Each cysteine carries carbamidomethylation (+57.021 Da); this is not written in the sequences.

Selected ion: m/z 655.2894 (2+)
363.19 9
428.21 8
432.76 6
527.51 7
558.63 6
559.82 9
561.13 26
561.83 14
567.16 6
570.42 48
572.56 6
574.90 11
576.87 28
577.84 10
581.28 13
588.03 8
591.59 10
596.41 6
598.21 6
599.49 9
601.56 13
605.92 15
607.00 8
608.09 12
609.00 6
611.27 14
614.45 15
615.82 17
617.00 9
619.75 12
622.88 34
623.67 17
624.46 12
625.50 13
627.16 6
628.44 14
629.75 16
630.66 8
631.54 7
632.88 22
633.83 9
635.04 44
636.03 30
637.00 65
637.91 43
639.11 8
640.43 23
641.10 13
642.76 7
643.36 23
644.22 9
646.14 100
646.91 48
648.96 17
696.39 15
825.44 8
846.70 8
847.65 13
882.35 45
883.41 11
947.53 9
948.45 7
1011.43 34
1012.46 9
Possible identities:
1. VAQEGEDM[+15.9949]ASTR: very strong
Calculated monoisotopic mass: 1308.5616 Da
Explained intensity: 32%
Bonds covered: 8 of 11
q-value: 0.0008
Observed mass: 1308.564 Da
Residues whose order the peaks leave open: M8-A9, S10-R12
Fragment annotation: {"y3 +STR": 363.19, "y5 +M[+15.9949]A": 581.28, "y6 +D": 696.39, "y7 +E": 825.44, "y8 +G": 882.35, "y9 +E": 1011.43, "y10^2 +Q": 570.42, "y11^2 +A": 605.92, "b4": 428.21, "b6 +GE": 614.45, "b9 +DM[+15.9949]A": 947.53, "y8-H2O^2": 432.76, "b6-H2O": 596.41, "precursor-H2O^2": 646.14, "y8 M+1": 883.41, "b9 M+1": 948.45, "y9 M+1": 1012.46}

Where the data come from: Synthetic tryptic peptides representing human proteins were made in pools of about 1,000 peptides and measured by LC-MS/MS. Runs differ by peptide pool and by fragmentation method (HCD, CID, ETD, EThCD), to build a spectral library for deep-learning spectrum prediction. Recorded for this sample: run type: standard; material: synthetic tryptic peptide pool. Mass spectrometer Orbitrap Fusion ETD, fragmentation CID. Fragment tolerance: 0.5 m/z. No biological sample was used; the peptides were synthesised.